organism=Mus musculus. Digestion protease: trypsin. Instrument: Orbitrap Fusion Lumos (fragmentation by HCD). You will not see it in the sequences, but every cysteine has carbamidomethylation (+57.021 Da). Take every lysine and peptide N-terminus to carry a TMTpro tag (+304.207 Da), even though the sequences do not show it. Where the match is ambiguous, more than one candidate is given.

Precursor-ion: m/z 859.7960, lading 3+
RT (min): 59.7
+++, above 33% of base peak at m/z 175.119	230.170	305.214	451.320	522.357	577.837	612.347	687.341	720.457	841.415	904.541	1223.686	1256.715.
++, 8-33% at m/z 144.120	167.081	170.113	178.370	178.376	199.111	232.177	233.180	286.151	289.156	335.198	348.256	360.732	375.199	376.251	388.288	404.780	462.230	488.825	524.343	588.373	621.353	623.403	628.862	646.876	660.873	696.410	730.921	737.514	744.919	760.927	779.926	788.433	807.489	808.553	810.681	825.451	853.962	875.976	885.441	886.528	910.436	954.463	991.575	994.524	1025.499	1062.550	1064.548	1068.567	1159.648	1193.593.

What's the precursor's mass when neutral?
Mass (neutral) 2576.366 Da, computed as (m/z − 1.00728) × 3.

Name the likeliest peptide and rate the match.
1. KSQSDS[Phospho]PPASPSPTAK, probability 98%

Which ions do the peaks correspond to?
305.214: tag ion, 360.732: y4²⁺, 451.320: y1, 522.357: y2, 577.837: b5²⁺, 612.347: b6-H3PO4²⁺, 623.403: y3, 628.862: y10²⁺, 660.873: b7-H3PO4²⁺, 720.457: y4, 737.514: b1, 744.919: b9-H3PO4²⁺, 788.433: b10-H3PO4²⁺, 807.489: y5, 886.528: y6-H2O, 904.541: y6, 991.575: y7, 1223.686: b6-H3PO4, 1256.715: y10